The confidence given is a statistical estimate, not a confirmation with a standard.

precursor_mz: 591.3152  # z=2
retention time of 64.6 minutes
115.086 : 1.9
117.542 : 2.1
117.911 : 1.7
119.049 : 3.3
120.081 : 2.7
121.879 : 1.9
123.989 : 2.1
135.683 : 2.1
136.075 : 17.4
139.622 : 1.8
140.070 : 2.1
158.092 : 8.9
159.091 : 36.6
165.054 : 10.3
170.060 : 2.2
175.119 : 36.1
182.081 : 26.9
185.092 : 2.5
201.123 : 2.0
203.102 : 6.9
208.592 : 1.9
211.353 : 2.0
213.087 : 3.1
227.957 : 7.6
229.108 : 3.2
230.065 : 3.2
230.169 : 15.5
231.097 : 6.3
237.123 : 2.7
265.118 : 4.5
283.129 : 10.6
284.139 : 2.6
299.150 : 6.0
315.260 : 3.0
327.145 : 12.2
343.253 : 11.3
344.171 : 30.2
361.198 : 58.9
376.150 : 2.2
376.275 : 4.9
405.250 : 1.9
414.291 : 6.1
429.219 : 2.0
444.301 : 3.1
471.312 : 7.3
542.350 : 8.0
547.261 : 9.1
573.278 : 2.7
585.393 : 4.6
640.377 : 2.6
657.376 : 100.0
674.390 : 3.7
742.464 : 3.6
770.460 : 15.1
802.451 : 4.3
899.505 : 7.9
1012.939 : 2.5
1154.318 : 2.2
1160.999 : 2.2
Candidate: (+229.16)-LAGADIETY 0.99
Formula: C50[13C]4H85N10[15N]O18 | Error: -1.7 ppm | Share of listed intensity explained: 43% | Bonds covered: 8 of 8 | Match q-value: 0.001 | Specificity: one end was not made by the enzyme | Order not fixed by the main ion series: none
Fragment ions: [(182.081, "y1"), (283.129, "y2"), (343.253, "b1"), (414.291, "b2"), (471.312, "b3"), (542.350, "b4"), (657.376, "b5"), (770.460, "b6"), (899.505, "b7"), (265.118, "y2-H2O"), (315.260, "a1"), (742.464, "a6"), (136.075, "imm(Y)"), (230.169, "tag ion")]

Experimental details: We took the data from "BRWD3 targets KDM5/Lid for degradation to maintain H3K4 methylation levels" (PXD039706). Taxonomy: Drosophila melanogaster. Conditions of this sample: material: embryos; time: 18-24 h after egg laying; extract: anti-HA immunoprecipitation; mixed conditions: BRWD3-HA IP and Oregon-R control IP, 3 replicates each. Proteolytic enzyme: trypsin. Mass spectrometer Orbitrap Fusion, fragmentation HCD.